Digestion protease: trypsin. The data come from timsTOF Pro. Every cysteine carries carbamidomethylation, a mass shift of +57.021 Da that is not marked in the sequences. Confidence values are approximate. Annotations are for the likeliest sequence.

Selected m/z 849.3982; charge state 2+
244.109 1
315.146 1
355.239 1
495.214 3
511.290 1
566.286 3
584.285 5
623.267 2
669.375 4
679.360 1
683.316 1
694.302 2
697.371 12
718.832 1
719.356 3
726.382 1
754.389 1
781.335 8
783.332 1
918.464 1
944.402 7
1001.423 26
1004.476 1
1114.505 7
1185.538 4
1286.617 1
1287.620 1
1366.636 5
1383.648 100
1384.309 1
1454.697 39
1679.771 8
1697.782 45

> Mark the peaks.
[(495.214, "y4"), (623.267, "y5 +Q"), (694.302, "y6 +A"), (781.335, "y7 +S"), (944.402, "y8 +Y"), (1001.423, "y9 +G"), (1114.505, "y10 +I"), (1185.538, "y11 +A"), (1383.648, "y13 +PT"), (1454.697, "y14 +A"), (244.109, "b2 +GW"), (315.146, "b3 +A"), (584.285, "b6 +PTA"), (697.371, "b7 +I"), (754.389, "b8 +G"), (1004.476, "b10 +YS"), (1366.636, "y13-NH3"), (683.316, "y13-H2O²⁺"), (718.832, "y14-H2O²⁺"), (679.360, "b7-H2O"), (669.375, "a7"), (1697.782, "precursor")]

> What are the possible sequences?
GWAPTAIGYSAQGMCK
Confidence in the match: secure, 99%
Next best: none